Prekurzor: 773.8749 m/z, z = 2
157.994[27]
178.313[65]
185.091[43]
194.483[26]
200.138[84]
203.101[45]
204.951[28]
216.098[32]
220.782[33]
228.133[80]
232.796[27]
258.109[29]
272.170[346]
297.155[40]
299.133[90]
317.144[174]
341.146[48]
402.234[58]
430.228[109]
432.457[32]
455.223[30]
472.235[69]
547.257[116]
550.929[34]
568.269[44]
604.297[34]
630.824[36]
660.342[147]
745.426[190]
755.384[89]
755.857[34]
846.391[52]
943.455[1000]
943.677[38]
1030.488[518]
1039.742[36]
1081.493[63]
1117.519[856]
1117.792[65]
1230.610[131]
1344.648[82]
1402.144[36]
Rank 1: TTNLSSPGELGNSGGR (0.99)
Elemental formula: C61H103N21O26
Theoretical neutral mass: 1545.7383 Da
Precursor mass error: -2.0 ppm
Intensity explained: 73%
Backbone bonds with an ion: 7 of 15
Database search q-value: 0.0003
Neutral mass: 1545.735 Da
Order not fixed by the main ion series: P7-E9, G11-R16
Fragment ions:
- 547.257: y6
- 660.342: y7
- 943.455: y10
- 472.235: y10²⁺
- 1030.488: y11
- 1117.519: y12
- 1230.610: y13
- 1344.648: y14
- 203.101: b2
- 317.144: b3
- 430.228: b4
- 604.297: b6
- 185.091: b2-H2O
- 299.133: b3-H2O
- 402.234: a4
- 200.138: internal NL-CO
- 216.098: internal TN
- 228.133: internal NL
- 568.269: internal PGELGN

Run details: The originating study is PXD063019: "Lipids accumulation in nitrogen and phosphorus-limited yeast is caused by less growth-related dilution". The study covers Yarrowia lipolytica and Rhodotorula toruloides. Conditions of this sample: strain: IFO0880; material: cells; method: label-free data-dependent acquisition, Orbitrap Fusion Lumos. Enzymatic digestion was performed using trypsin. Fragmentation technique: HCD.